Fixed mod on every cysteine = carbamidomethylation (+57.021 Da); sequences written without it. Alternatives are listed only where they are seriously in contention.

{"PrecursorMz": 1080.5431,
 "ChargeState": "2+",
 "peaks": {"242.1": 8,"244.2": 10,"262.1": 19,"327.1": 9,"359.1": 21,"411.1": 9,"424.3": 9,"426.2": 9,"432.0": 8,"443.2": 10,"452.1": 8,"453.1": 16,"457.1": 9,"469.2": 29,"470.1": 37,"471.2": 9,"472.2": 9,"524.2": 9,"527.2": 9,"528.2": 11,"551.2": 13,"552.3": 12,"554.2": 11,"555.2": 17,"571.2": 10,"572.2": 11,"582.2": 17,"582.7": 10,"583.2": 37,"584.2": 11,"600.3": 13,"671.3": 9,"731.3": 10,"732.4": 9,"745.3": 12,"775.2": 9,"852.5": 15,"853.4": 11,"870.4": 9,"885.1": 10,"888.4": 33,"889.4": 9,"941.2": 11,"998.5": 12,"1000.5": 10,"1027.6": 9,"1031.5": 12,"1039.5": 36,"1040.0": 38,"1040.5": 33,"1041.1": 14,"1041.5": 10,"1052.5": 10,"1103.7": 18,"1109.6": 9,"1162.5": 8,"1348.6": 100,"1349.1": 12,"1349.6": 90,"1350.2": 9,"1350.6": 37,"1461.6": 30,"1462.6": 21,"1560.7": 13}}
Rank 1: QNEDLVIPSFEPISLTDRS
Probability: 90%
Competing matches: n/a
Modifications: none
Theoretical neutral mass: 2159.0746 Da
Precursor mass error: -1.4 ppm
Share of listed intensity explained: 37%
Bonds covered: 6 of 18
Source protein: Phycobiliprotein ApcE (Tery_2210, Q112Y5)
Position in protein: 895-913
Species: Trichodesmium erythraeum
Residues the ladder does not order: Q1-L5, P8-S9, F10-E11, P12-D17, R18-S19
Assigned peaks: 262.1 is y2 | 888.4 is y8 | 582.7 is y10 2+ | 1348.6 is y12 | 1461.6 is y13 | 731.3 is y13 2+ | 1560.7 is y14 | 600.3 is b5 | 359.1 is y3-H2O | 870.4 is y8-H2O | 1000.5 is y9-NH3 | 469.2 is b4-H2O | 470.1 is b4-NH3 | 582.2 is b5-H2O | 572.2 is a5 | 671.3 is a6 | 471.2 is b4-NH3 13C | 889.4 is y8 13C | 1462.6 is y13 13C

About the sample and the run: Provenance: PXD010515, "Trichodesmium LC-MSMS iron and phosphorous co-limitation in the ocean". Species sampled: Trichodesmium erythraeum IMS101. Sample details: strain: IMS101. Digestion protease: trypsin. Measurements were performed with Orbitrap Fusion as the instrument. MS2 resolution: low (0.5 m/z tolerance).